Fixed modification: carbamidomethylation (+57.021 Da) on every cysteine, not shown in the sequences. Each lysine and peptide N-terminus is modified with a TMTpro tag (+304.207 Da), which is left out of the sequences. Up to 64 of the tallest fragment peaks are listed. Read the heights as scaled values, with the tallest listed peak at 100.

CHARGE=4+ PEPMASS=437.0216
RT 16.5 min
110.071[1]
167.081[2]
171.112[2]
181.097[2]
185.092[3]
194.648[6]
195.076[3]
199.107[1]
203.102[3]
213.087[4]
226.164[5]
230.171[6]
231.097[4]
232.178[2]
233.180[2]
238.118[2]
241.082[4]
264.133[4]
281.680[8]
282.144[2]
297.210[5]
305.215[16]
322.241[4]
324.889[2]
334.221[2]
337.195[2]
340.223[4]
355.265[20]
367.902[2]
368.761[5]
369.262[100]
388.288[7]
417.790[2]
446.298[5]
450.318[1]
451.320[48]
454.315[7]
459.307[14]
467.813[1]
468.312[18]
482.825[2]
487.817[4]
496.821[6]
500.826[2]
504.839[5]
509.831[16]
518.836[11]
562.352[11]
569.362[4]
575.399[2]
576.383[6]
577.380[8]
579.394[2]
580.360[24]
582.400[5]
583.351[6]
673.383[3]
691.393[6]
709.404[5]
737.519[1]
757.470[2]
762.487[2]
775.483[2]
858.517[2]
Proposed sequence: KPTTEEK (confidence 99%)
Molecular formula: C59[13C]21H136N12[15N]6O23; Matched intensity: 66%; Backbone bonds with an ion: 6 of 6; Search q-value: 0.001; Source protein: Large ribosomal subunit protein uL4 (RPL4, P36578); Residues: 417-423; Species: Homo sapiens; Measured neutral mass: 1744.057 Da; Residues whose order the peaks leave open: none
Fragment annotation:
110.071[1] [none]
167.081[2] [none]
171.112[2] [int(PT-CO)]
181.097[2] [int(PT-H2O)]
185.092[3] [int(TT-H2O)]
194.648[6] [none]
195.076[3] [none]
199.107[1] [int(PT)]
203.102[3] [int(TT)]
213.087[4] [int(TE-H2O)]
226.164[5] [y1++]
230.171[6] [none]
231.097[4] [int(TE)]
232.178[2] [none]
233.180[2] [none]
238.118[2] [none]
241.082[4] [none]
264.133[4] [none]
281.680[8] [y2-H2O++]
282.144[2] [none]
297.210[5] [none]
305.215[16] [intact tag]
322.241[4] [none]
324.889[2] [none]
334.221[2] [none]
337.195[2] [none]
340.223[4] [none]
355.265[20] [none]
367.902[2] [none]
368.761[5] [none]
369.262[100] [b1++]
388.288[7] [none]
417.790[2] [b2++]
446.298[5] [none]
450.318[1] [none]
451.320[48] [y1]
454.315[7] [none]
459.307[14] [b3-H2O++]
467.813[1] [none]
468.312[18] [b3++]
482.825[2] [none]
487.817[4] [none]
496.821[6] [none]
500.826[2] [none]
504.839[5] [none]
509.831[16] [b4-H2O++]
518.836[11] [b4++]
562.352[11] [y2-H2O]
569.362[4] [none]
575.399[2] [none]
576.383[6] [none]
577.380[8] [none]
579.394[2] [none]
580.360[24] [y2]
582.400[5] [none]
583.351[6] [none]
673.383[3] [none]
691.393[6] [y3-H2O]
709.404[5] [y3]
737.519[1] [b1]
757.470[2] [none]
762.487[2] [none]
775.483[2] [none]
858.517[2] [none]

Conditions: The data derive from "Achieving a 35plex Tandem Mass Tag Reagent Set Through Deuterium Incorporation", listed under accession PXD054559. The analysed material came from Homo sapiens. Recorded for this sample: material: cells. Cleaved with trypsin. Fragmentation by HCD.